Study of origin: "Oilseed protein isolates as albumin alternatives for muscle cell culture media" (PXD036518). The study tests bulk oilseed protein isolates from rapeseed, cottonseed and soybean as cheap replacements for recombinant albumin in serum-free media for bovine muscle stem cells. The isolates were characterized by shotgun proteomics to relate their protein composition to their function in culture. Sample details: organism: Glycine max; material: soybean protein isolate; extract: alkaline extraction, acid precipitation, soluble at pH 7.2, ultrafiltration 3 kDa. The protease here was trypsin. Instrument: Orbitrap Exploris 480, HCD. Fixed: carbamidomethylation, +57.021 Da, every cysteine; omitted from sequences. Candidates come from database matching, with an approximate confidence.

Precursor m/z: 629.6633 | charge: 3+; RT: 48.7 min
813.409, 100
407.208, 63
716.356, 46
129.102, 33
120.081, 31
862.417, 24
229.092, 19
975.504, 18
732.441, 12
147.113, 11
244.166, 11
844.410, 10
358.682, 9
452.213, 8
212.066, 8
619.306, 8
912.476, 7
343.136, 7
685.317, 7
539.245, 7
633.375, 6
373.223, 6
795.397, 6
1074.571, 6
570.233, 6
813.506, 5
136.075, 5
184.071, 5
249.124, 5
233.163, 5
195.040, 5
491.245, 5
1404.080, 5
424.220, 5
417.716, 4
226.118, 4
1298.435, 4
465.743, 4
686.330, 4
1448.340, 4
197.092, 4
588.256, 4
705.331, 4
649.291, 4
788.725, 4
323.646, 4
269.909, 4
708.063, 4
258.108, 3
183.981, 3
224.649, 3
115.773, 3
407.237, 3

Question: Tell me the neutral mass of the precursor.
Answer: 1885.968 Da, obtained as 3 × (m/z − 1.00728).

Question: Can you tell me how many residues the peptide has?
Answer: 16 residues long.

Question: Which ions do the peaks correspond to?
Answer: [(120.081, "immonium F"), (129.102, "y1-H2O"), (147.113, "y1"), (212.066, "b2-NH3"), (226.118, "int. PQ"), (229.092, "b2"), (258.108, "int. QE"), (343.136, "b3"), (358.682, "y6++"), (373.223, "int. PFK"), (407.208, "y7++"), (452.213, "int. PPQE"), (491.245, "y4"), (539.245, "int. PPQES"), (570.233, "b5-NH3"), (619.306, "y5"), (633.375, "int. PFKFL"), (716.356, "y6"), (732.441, "int. PFKFLV"), (795.397, "y7-H2O"), (813.409, "y7"), (844.410, "b7-H2O"), (862.417, "b7"), (912.476, "y8"), (975.504, "b8"), (1074.571, "b9")]

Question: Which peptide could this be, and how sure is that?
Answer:
#1 NNNPFKFLVPPQESQK [near certain, 99%]

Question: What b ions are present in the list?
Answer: b2, b3, b7, b8 and b9.

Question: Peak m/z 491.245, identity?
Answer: The peak at m/z 491.245 belongs to y4, i.e. the last 4 residues (ESQK), charge 1+.

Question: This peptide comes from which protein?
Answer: Glycinin G1 (GY1, P04776, Glycine max), residues 476 to 491.